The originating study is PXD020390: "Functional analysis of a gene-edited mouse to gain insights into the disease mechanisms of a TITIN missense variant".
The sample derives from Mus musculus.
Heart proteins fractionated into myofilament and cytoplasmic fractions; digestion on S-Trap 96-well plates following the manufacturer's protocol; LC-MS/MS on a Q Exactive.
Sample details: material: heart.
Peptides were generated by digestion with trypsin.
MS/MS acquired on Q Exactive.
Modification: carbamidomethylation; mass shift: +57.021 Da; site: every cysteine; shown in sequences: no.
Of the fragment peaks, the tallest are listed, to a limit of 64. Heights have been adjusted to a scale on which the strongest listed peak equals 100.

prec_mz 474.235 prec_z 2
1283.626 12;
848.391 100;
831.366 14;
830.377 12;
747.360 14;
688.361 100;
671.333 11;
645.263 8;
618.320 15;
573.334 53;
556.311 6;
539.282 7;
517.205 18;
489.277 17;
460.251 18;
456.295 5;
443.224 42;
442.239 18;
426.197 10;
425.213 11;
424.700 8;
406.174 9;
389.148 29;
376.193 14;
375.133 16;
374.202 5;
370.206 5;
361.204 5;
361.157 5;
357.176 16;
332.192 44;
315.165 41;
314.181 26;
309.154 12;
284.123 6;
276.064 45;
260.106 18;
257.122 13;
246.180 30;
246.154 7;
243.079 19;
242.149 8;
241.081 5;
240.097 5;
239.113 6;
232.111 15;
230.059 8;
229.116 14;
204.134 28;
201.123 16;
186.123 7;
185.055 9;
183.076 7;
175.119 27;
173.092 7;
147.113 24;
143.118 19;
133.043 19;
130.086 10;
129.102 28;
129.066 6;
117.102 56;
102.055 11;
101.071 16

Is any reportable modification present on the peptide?
No modifications to list.

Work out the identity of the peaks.
- 147.113: y1+ +K
- 204.134: y2+ +G
- 332.192: y3+ +Q
- 460.251: y4+ +Q
- 573.334: y5+ +L
- 688.361: y6+ +D
- 848.391: y7+ +C
- 424.700: y7++
- 260.106: b2+ +VC
- 375.133: b3+ +D
- 129.102: y1-H2O+
- 130.086: y1-NH3+
- 186.123: y2-H2O+
- 314.181: y3-H2O+
- 315.165: y3-NH3+
- 442.239: y4-H2O+
- 443.224: y4-NH3+
- 556.311: y5-NH3+
- 671.333: y6-NH3+
- 830.377: y7-H2O+
- 831.366: y7-NH3+
- 232.111: a2+
- 201.123: int DL-CO
- 229.116: int DL
- 242.149: int LQ
- 257.122: int QQ
- 276.064: int CD
- 357.176: int DLQ
- 370.206: int LQQ
- 389.148: int CDL
- 517.205: int CDLQ
- 101.071: Imm-Q
- 133.043: Imm-C(cam)

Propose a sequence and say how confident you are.
VCDLQQGK
How sure: very high, 99%
Not ruled out: -

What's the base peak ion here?
m/z 688.361 is assigned as y6+, that is, the last 6 residues (DLQQGK), charge 1+.

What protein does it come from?
Myomesin 2 (Myom2, Q14BI5), residues 874 to 881.